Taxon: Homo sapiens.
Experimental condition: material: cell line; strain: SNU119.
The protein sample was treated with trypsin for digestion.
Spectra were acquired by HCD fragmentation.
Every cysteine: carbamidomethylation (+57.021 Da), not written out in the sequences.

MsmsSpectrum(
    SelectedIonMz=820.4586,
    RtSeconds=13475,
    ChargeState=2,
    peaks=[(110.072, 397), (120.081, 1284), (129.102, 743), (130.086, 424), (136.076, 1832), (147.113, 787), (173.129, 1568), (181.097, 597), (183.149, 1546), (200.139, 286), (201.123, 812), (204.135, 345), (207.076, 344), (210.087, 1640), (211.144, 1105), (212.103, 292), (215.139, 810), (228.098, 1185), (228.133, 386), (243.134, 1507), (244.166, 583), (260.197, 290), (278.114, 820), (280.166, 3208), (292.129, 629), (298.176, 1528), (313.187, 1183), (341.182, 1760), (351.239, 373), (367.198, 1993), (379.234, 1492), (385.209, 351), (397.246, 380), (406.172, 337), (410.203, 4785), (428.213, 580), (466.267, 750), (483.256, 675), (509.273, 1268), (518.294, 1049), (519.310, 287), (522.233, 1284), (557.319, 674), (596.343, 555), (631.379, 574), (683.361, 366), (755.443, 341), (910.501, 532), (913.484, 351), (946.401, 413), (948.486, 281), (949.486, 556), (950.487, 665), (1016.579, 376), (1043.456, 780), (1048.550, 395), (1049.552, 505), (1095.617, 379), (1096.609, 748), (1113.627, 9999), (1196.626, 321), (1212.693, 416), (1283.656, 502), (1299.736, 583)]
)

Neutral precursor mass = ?
Multiplying (m/z − 1.00728) by 2 gives a neutral mass of 1638.903 Da.

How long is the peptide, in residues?
17 amino acid residues.

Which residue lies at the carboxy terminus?
It is lysine (K).

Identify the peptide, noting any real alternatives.
(carb)-SPISVPGGSALISNLGK (near certain)

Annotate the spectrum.
1113.627 [y12]; 410.203 [b4-H2O]; 280.166 [int PIS-H2O]; 341.182 [b3]; 210.087 [b2-H2O]; 173.129 [int IS-CO]; 183.149 [int PI-CO]; 298.176 [int PIS]; 509.273 [b5-H2O]; 228.098 [b2]; 313.187 [a3]; 211.144 [int PI]; 518.294 [y5]; 201.123 [int IS]; 147.113 [y1]; 1096.609 [y12-NH3]; 129.102 [y1-H2O]; 483.256 [int PGGSAL]; 557.319 [y12(2+)]; 1299.736 [y14]; 428.213 [b4]; 631.379 [y6]; 130.086 [y1-NH3]; 1212.693 [y13]; 228.133 [int NL]; 397.246 [int PISV]; 1095.617 [y12-H2O]; 1016.579 [y11]; 204.135 [y2]; 755.443 [y16(2+)]; 212.103 [int PGG]; 200.139 [int NL-CO]